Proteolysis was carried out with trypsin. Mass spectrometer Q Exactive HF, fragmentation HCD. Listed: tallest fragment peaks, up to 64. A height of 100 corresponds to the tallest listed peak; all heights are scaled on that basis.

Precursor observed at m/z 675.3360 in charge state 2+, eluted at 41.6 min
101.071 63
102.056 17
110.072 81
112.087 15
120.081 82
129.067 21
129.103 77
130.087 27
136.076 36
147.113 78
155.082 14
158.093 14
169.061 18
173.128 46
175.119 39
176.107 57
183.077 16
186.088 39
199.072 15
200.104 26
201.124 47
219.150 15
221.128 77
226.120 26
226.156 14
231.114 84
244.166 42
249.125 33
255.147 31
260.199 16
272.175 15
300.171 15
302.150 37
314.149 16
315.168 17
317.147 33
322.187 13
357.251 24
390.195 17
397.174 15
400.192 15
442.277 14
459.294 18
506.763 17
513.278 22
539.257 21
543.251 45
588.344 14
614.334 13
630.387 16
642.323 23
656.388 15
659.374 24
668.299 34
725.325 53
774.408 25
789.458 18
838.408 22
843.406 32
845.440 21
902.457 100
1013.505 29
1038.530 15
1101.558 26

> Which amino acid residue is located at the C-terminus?
Residue: lysine (K).

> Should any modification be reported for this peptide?
No, none.

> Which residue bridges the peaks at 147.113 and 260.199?
The residue mass of leucine or isoleucine (L/I) is 113.084, which matches the gap of 113.086.

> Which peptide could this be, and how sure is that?
FTAQGADAEQALK 99%

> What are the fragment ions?
- Q immonium, 101.071
- E immonium, 102.056
- F immonium, 120.081
- y(1)-H2O, 129.103
- y(1)-NH3, 130.087
- y(1), 147.113
- a(2), 221.128
- b(2)-H2O, 231.114
- b(2), 249.125
- y(2), 260.199
- b(3)-H2O, 302.150
- y(4), 459.294
- y(10)-H2O^2, 506.763
- y(5), 588.344
- y(6), 659.374
- y(7), 774.408
- y(8), 845.440
- y(9), 902.457
- y(10)-NH3, 1013.505
- y(11), 1101.558

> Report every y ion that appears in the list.
y1, y2, y4, y5, y6, y7, y8, y9 and y11.

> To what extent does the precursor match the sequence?
Taking 675.3384 as the calculated m/z, the error equals -3.6 ppm.

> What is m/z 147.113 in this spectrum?
m/z 147.113 is assigned as y(1), that is, the last residue (K), charge 1+.